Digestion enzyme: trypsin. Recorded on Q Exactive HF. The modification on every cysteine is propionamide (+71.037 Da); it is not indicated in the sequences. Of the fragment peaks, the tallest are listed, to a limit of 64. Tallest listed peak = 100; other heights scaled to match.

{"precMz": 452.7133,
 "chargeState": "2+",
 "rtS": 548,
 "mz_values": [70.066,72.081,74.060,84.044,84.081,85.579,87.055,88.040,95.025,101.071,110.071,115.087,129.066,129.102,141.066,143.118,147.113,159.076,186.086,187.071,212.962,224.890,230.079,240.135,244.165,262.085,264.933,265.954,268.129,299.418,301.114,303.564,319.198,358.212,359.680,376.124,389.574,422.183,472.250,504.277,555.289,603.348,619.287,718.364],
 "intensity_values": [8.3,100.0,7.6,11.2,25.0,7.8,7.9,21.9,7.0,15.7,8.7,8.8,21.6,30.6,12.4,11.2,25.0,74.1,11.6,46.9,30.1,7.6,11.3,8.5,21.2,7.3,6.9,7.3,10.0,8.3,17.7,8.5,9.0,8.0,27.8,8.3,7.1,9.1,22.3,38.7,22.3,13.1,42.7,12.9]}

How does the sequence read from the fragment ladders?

Neutral mass 903.412 Da (precursor m/z 452.7133, 2+).

y-ion series, C-terminus onward, starting at 19.018 (water plus a proton):
y1 147.113: +128.095 = K
y2 244.165: +97.052 = P
y3 358.212: +114.047 = N
y4 472.250: +114.038 = N
y5 619.287: +147.037 = M(+15.99)
y6 718.364: +99.077 = V
Difference between MH+ and the last y ion: 186.06 = perhaps A + D, or E + G (order unknown)

These singly charged ions give only part of the sequence: <gap 186.06>VM(+15.99)NNPK.

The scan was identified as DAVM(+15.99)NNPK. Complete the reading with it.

DA accounts for the 186.06 gap (calc. 186.064).
Calculated mass 903.412 Da; observed 903.412 Da.

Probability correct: 0.99
Labelled peaks:
- 70.066: Imm-P
- 72.081: Imm-V
- 84.081: Imm-K-NH3
- 87.055: Imm-N
- 88.040: a1
- 129.102: y1-H2O
- 147.113: y1
- 159.076: a2
- 187.071: b2
- 244.165: y2
- 262.085: int M(+15.99)N
- 268.129: b3-H2O
- 358.212: y3
- 359.680: y6²⁺
- 472.250: y4
- 555.289: y5-CH4SO
- 619.287: y5
- 718.364: y6